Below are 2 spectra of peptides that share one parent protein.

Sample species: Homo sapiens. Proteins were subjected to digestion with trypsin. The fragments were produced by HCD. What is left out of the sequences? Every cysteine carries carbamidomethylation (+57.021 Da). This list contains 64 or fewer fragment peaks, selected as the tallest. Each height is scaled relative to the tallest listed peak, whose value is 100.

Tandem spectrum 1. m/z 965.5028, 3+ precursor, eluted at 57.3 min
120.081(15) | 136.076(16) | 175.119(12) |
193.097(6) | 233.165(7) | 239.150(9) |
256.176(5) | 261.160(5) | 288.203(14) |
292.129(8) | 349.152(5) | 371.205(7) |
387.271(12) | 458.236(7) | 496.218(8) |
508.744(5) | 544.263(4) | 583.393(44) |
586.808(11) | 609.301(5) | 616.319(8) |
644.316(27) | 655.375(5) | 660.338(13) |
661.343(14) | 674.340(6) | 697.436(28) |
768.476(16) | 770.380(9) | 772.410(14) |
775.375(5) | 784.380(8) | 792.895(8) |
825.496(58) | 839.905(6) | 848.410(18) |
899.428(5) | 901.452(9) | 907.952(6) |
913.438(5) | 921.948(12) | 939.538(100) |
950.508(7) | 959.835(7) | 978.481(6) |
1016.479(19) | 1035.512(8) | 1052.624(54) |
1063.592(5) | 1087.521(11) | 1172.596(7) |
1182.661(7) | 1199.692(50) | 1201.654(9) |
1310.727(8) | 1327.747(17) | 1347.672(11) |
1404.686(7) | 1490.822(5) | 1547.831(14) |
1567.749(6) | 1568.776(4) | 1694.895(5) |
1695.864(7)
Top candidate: VRDSWKEDALFGYQFLNGANPVVLR, 99%
Peak labels: {"175.119": "y(1)", "288.203": "y(2)", "387.271": "y(3)", "583.393": "y(5)", "697.436": "y(6)", "768.476": "y(7)", "825.496": "y(8)", "939.538": "y(9)", "1052.624": "y(10)", "1199.692": "y(11)", "1327.747": "y(12)", "1490.822": "y(13)", "1547.831": "y(14)", "1694.895": "y(15)", "256.176": "b(2)", "371.205": "b(3)", "458.236": "b(4)", "644.316": "b(5)", "772.410": "b(6)", "901.452": "b(7)", "1016.479": "b(8)", "508.744": "b(8)++", "1087.521": "b(9)", "544.263": "b(9)++", "1347.672": "b(11)", "674.340": "b(11)++", "1404.686": "b(12)", "1567.749": "b(13)", "784.380": "b(13)++", "848.410": "b(14)++", "921.948": "b(15)++", "978.481": "b(16)++", "1035.512": "b(17)++", "1182.661": "y(11)-NH3", "1310.727": "y(12)-NH3", "239.150": "b(2)-NH3", "120.081": "b(2)-NH3++", "775.375": "b(13)-H2O++", "839.905": "b(14)-NH3++", "913.438": "b(15)-NH3++", "616.319": "a(5)", "959.835": "p-NH3+++", "233.165": "internal LF-CO", "261.160": "internal LF", "292.129": "internal YQ", "349.152": "internal GYQ", "496.218": "internal FGYQ", "136.076": "Imm-Y"}

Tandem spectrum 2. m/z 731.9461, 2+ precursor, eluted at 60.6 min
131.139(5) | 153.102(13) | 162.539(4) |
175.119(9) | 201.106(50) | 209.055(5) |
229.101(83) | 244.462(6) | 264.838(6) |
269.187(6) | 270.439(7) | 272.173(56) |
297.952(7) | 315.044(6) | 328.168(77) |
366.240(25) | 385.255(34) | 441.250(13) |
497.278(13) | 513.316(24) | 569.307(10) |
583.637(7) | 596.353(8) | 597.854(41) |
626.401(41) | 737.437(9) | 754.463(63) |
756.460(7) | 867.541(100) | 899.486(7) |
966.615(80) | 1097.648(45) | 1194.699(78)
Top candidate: (+42.01)-LLPMVIQLQLPR, 99%
Peak labels: {"175.119": "y(1)", "272.173": "y(2)", "385.255": "y(3)", "513.316": "y(4)", "626.401": "y(5)", "754.463": "y(6)", "867.541": "y(7)", "966.615": "y(8)", "1097.648": "y(9)", "1194.699": "y(10)", "597.854": "y(10)++", "269.187": "b(2)", "366.240": "b(3)", "497.278": "b(4)", "596.353": "b(5)", "737.437": "y(6)-NH3", "201.106": "internal PM-CO", "229.101": "internal PM", "328.168": "internal PMV"}

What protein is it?
Polyunsaturated fatty acid lipoxygenase ALOX15 (ALOX15, P16050).

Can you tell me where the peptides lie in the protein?
VRDSWKEDALFGYQFLNGANPVVLR (218-242), LLPMVIQLQLPR (311-322).

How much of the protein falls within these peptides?
That is 37 of 662 residues, so 6%.